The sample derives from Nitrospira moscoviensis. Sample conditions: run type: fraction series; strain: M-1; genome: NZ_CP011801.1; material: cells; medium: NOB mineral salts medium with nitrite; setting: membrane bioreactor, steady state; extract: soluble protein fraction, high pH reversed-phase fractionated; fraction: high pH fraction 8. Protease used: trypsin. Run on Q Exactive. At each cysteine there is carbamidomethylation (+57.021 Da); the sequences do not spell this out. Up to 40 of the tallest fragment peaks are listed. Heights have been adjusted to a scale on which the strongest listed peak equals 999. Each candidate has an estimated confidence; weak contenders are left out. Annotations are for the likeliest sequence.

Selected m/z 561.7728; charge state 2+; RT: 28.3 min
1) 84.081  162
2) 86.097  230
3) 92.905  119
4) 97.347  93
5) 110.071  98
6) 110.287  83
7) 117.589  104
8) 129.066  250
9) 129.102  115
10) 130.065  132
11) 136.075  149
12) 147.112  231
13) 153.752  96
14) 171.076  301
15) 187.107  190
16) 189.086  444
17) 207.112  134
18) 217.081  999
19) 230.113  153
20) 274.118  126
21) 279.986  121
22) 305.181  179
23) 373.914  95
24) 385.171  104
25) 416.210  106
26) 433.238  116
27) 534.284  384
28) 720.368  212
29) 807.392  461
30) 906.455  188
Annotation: 147.112 y1, 305.181 y3, 433.238 y4, 534.284 y5, 720.368 y6, 807.392 y7, 906.455 y8, 217.081 b2, 129.102 y1-H2O, 416.210 y4-NH3, 385.171 b4-H2O, 189.086 a2, 187.107 int(VS), 230.113 int(TQ), 274.118 int(SW), 84.081 immonium K-NH3
Match: TDVSWTQSAK [very high]
Share of listed intensity explained: 68% | Bonds covered: 7 of 9 | Organism: Nitrospira moscoviensis | Observed mass: 1121.531 Da